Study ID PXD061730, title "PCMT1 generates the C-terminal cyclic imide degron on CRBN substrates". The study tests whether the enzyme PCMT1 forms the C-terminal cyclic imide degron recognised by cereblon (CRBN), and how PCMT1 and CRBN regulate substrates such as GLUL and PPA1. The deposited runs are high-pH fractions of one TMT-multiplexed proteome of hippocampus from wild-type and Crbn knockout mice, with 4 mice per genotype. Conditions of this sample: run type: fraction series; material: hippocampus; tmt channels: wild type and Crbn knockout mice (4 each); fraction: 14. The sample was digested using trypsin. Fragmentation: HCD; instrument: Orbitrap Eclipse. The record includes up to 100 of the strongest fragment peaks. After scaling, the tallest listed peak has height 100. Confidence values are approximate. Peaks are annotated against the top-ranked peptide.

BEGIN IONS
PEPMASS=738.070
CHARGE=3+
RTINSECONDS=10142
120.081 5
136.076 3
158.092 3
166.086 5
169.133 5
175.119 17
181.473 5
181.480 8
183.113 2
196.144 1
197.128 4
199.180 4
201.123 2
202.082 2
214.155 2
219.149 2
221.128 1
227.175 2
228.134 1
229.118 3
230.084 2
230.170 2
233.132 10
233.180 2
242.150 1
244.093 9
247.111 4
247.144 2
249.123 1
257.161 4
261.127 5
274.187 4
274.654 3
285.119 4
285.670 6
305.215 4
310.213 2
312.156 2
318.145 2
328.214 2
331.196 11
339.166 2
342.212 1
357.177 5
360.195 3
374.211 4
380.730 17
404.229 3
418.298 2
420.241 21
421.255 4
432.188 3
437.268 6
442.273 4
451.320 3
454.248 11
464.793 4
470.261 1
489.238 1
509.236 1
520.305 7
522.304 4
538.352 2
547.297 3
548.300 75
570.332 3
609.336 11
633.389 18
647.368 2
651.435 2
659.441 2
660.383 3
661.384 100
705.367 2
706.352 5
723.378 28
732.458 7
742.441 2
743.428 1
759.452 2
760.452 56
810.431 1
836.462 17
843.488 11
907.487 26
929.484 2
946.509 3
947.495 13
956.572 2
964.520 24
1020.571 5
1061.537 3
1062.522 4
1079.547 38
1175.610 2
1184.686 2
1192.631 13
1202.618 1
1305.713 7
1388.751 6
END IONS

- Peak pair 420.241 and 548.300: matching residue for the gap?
  The interval measures 128.059 and matches glutamine (Q), residue mass 128.059.

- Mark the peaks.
  175.119,y1
274.187,y2
421.255,y3
522.304,y4
609.336,y5
723.378,y6
836.462,y7
964.520,y8
1079.547,y9
1192.631,y10
1305.713,y11
420.241,b1
548.300,b2
661.384,b3
760.452,b4
907.487,b5
1020.571,b6
158.092,y1-NH3
257.161,y2-NH3
404.229,y3-NH3
705.367,y6-H2O
706.352,y6-NH3
946.509,y8-H2O
947.495,y8-NH3
1061.537,y9-H2O
1062.522,y9-NH3
1175.610,y10-NH3
1388.751,y12-CH4SO
742.441,b4-H2O
743.428,b4-NH3
843.488,b5-CH4SO
956.572,b6-CH4SO
1184.686,b8-CH4SO
520.305,a2
633.389,a3
732.458,a4
199.180,internal LL-CO
201.123,internal LD-CO
202.082,internal NS
214.155,internal QL-CO
219.149,internal FV-CO
221.128,internal TF-CO
227.175,internal LL
228.134,internal IN
229.118,internal LD
233.132,internal M(ox)L-CO
242.150,internal QL
244.093,internal DQ
247.111,internal VM(ox)
247.144,internal FV
249.123,internal TF
261.127,internal M(ox)L
357.177,internal LDQ
360.195,internal LVM(ox)
374.211,internal M(ox)LL
470.261,internal LLDQ
489.238,internal M(ox)LLD
120.081,imm. F
305.215,cleaved tag

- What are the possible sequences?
  (tmtpro)-DQLVM(ox)LLDQINSTFVR
Confidence: secure

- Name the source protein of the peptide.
  E3 ubiquitin-protein ligase UBR4 (UBR4, Q5T4S7, Homo sapiens), residues 4592 to 4607; the same sequence is also encoded elsewhere (other genes: 1).

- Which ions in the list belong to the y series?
  y1, y2, y3, y4, y5, y6, y7, y8, y9, y10 and y11.